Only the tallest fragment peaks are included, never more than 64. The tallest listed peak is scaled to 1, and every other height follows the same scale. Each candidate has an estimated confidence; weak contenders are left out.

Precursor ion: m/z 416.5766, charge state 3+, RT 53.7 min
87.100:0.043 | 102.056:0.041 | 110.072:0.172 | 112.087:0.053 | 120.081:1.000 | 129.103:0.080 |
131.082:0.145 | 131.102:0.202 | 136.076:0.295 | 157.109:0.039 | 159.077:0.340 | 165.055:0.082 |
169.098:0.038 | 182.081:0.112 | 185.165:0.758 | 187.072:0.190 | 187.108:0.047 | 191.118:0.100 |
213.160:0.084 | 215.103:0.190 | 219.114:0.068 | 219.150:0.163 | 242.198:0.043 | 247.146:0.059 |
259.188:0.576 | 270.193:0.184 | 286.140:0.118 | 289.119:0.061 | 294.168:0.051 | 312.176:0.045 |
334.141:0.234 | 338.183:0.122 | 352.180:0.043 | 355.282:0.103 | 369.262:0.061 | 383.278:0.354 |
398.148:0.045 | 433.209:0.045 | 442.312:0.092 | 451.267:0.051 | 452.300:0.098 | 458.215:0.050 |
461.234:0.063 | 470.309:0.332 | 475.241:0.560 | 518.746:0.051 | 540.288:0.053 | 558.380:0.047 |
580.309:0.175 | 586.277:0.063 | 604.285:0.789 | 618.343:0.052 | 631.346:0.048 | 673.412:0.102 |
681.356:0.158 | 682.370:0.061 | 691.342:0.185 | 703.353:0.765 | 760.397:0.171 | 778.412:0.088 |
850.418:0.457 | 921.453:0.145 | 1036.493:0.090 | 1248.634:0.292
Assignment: RLLSPTERLY - confident, 99%
Modified residues: none; Molecular formula: C56H94N16O16; Theoretical neutral mass: 1246.7034 Da; Share of listed intensity explained: 21%; Cleavages seen: 7 of 9; Measured neutral mass: 1246.708 Da
Annotation:
102.06	imm. E
112.09	imm. R-NH3
136.08	imm. Y
182.08	y1
242.20	a2
270.19	b2
355.28	a3
383.28	b3
442.31	a4
451.27	y3
452.30	b4-H2O
470.31	b4
580.31	y4
681.36	y5
760.40	y6-H2O
778.41	y6
Probable co-eluting peptide: LVDAFVEHRY (3+, m/z 416.88): b2 213.16, y2 338.18, y3 475.24, y4 604.29, y5 703.35, y6 850.42, y7 921.45

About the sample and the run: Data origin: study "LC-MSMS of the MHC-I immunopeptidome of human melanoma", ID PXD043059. Species: Homo sapiens. Conditions of this sample: extract: MHC class I immunoprecipitated peptides. The experiment did not involve protease digestion of the sample. MS used: orbitrap.